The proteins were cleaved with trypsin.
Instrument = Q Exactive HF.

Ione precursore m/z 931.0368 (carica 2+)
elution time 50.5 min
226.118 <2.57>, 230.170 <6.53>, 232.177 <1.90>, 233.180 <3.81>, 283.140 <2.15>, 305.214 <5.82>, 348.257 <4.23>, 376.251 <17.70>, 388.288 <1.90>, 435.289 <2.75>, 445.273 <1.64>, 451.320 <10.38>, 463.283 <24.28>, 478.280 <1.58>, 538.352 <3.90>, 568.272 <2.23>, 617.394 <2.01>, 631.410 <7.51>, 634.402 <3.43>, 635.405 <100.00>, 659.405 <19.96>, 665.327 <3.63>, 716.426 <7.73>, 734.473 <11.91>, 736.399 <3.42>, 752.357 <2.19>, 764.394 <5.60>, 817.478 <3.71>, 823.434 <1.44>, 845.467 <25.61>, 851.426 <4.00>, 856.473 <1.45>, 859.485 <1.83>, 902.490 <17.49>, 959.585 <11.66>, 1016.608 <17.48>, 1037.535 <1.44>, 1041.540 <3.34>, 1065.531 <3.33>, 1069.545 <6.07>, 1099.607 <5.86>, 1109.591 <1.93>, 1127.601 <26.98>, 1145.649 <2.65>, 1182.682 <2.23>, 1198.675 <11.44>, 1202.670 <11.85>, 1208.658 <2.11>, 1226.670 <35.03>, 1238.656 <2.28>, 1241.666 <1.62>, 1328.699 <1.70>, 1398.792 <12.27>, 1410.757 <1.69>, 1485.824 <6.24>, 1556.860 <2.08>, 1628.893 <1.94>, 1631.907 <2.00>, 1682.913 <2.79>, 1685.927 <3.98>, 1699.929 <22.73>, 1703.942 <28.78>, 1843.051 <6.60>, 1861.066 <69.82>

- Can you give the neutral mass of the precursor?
  The calculation (m/z − 1.00728) × 2 returns 1860.059 Da.

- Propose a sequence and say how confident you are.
  1. (tmtpro)-ASPVGEGPQVPSK(tmtpro), confident

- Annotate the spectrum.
  y3 (635.405); p (1861.066); b10 (1226.670); b9 (1127.601); b6 (845.467); b2 (463.283); b4 (659.405); b1 (376.251); b7 (902.490); y7 (1016.608); y11 (1398.792); y4 (734.473); y9 (1202.670); y6 (959.585); a10 (1198.675); y1 (451.320); b5 (716.426); a4 (631.410); y12 (1485.824); a9 (1099.607); whole tag (305.214); a1 (348.257); y2 (538.352); a6 (817.478); a2 (435.289); y8 (1145.649); internal-PQ (226.118); internal-GPQ (283.140); b10-18 (1208.658); y3-18 (617.394); b9-18 (1109.591); b12 (1410.757); b2-18 (445.273)

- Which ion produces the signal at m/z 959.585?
  m/z 959.585 represents y6, namely the last 6 residues (PQVPSK), charge 1+.

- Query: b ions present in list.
  b1, b2, b4, b5, b6, b7, b9, b10 and b12.